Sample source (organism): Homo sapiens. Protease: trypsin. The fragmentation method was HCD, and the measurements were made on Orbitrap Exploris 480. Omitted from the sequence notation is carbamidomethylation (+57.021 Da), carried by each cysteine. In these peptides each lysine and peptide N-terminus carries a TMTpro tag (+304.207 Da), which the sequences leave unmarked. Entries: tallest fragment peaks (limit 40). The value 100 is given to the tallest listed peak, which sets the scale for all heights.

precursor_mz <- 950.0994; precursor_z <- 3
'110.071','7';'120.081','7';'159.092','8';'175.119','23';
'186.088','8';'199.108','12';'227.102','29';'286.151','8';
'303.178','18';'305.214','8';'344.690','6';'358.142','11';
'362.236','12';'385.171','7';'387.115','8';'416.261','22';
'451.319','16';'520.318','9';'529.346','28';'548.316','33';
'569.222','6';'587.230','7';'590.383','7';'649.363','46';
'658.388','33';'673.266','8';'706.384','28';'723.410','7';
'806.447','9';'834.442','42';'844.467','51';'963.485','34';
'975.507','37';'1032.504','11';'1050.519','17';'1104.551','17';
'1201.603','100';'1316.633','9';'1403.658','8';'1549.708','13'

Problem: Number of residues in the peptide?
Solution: 21 residues long.

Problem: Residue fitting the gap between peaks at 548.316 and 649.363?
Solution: Subtraction gives 101.047, which matches the residue mass of threonine (T) (101.048).

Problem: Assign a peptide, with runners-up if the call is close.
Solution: GWTGQESLS[Phospho]DSDPEMWELLQR, 0.85 or GWTGQESLSDS[Phospho]DPEMWELLQR, 0.10
The fragments leave the site open.

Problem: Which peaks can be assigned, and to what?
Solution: {"y1": 175.119, "y2": 303.178, "y3": 416.261, "y4": 529.346, "y5": 658.388, "y6": 844.467, "y7": 975.507, "y8": 1104.551, "y9": 1201.603, "y10": 1316.633, "y11": 1403.658, "b1": 362.236, "b2": 548.316, "b3": 649.363, "b4": 706.384, "b5": 834.442, "b6": 963.485, "b7": 1050.519, "y2-NH3": 286.151, "b7-H2O": 1032.504, "b12-H3PO4": 1549.708, "a2": 520.318, "a5": 806.447, "internal GQ": 186.088, "internal PE-CO": 199.108, "internal PE": 227.102, "internal PEM": 358.142, "internal PEMWE": 673.266, "imm W": 159.092, "intact tag": 305.214}

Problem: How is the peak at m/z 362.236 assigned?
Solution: The ion b1 gives the peak at m/z 362.236; it corresponds to the first residue (G), charge 1+.

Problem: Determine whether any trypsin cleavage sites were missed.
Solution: Zero.

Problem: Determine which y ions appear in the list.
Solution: y1, y2, y3, y4, y5, y6, y7, y8, y9, y10 and y11.

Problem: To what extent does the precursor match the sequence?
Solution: The calculated m/z is 950.0989, so the error is +0.6 ppm.